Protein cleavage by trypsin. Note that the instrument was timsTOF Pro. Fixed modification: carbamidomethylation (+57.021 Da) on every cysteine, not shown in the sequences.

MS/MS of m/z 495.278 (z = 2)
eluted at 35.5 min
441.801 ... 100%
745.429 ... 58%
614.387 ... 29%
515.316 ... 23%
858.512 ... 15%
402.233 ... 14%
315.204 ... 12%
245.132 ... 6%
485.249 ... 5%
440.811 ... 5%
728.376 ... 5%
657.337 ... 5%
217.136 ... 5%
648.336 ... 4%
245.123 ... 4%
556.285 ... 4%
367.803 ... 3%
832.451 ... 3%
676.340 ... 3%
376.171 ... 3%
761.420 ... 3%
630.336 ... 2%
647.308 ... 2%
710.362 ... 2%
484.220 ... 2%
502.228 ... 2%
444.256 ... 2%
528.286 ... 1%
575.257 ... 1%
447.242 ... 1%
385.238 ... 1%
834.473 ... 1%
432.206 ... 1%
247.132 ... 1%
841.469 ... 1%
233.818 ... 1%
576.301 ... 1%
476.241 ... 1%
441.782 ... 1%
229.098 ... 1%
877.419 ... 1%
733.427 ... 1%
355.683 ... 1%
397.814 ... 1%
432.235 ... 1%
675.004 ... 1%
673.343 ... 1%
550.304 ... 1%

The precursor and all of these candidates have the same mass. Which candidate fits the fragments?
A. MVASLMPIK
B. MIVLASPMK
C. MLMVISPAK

C
b and y ions matched: 1 for A, 3 for B and 8 for C.

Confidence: confident
Fragment assignments: 315.204 [y3], 402.233 [y4], 515.316 [y5], 614.387 [y6], 745.429 [y7], 858.512 [y8], 245.132 [b2], 376.171 [b3], 657.337 [b6-H2O], 217.136 [a2]